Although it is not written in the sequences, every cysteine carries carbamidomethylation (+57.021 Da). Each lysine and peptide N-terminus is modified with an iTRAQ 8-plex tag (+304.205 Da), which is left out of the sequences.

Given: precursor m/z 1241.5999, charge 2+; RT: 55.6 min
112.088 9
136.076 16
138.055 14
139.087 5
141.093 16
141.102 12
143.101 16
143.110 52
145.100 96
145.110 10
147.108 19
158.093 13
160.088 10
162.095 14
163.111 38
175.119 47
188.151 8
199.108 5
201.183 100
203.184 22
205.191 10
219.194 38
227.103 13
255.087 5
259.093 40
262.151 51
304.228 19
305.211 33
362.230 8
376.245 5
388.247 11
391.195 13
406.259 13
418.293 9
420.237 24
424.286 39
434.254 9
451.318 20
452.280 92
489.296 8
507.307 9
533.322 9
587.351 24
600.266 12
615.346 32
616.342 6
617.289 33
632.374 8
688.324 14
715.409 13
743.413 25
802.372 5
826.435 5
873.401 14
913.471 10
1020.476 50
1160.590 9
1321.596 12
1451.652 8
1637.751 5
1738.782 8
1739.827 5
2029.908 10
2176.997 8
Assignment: FYQTSVESTDFANAPEESR
Confidence: very likely, 90%
PTMs: only the fixed ones | Elemental formula: C101[13C]7H160N27[15N]O39 | Calculated mass: 2481.1603 Da | Precursor error: +10.1 ppm | Share of listed intensity explained: 42% | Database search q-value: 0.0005 | Protein match: Serpin B4 (SERPINB4, P48594) | Protein's organism: Homo sapiens | Neutral mass: 2481.185 Da
What each peak is: 112.088 Imm-R-17 | 136.076 Imm-Y | 158.093 y1-17 | 175.119 y1 | 262.151 y2 | 305.211 tag ion | 391.195 y3 | 424.286 a1 | 452.280 b1 | 587.351 a2 | 600.266 y5-17 | 615.346 b2 | 617.289 y5 | 688.324 y6 | 715.409 a3 | 743.413 b3 | 802.372 y7 | 826.435 b4-18 | 873.401 y8 | 913.471 b5-18 | 1020.476 y9

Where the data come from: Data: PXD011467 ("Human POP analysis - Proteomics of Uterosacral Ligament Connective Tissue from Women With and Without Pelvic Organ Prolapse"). Species sampled: Homo sapiens. Recorded for this sample: material: uterosacral ligament connective tissue. Proteolytic enzyme: trypsin. Analysis was carried out on Q Exactive.